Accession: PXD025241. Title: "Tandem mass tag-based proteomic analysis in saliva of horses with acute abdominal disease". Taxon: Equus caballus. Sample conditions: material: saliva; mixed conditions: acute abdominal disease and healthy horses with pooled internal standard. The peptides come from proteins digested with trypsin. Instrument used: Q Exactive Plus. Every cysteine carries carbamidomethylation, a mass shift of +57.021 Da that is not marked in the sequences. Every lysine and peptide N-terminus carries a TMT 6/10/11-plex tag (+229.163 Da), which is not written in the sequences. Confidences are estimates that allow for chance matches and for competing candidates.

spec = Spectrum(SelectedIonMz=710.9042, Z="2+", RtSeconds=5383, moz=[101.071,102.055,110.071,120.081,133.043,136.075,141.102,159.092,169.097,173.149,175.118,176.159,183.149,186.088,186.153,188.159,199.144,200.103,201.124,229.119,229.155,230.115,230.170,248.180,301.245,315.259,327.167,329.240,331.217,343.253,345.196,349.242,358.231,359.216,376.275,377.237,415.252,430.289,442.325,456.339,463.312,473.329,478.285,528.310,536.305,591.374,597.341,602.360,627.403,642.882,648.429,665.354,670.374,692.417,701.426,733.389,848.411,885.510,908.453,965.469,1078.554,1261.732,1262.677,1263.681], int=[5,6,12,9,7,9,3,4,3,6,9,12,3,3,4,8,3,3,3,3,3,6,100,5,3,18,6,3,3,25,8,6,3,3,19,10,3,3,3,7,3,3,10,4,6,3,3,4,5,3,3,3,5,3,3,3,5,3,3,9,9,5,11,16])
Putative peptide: IIGGWECK (0.98)
Formula: C59[13C]8H107N13[15N]2O16S; Theoretical neutral mass: 1419.7950 Da; Precursor mass error: -0.8 ppm; Intensity explained: 46%; Cleavages seen: 6 of 7; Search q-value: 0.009; Measured neutral mass: 1419.794 Da
Assignments: imm. E at 102.055, imm. C(cam) at 133.043, imm. W at 159.092, tag ion at 230.170, a_1 at 315.259, b_1 at 343.253, y_1 at 376.275, b_2 at 456.339, y_2 at 536.305, y_3 at 665.354, b_6 at 885.510, y_5 at 908.453, y_6 at 965.469, y_7 at 1078.554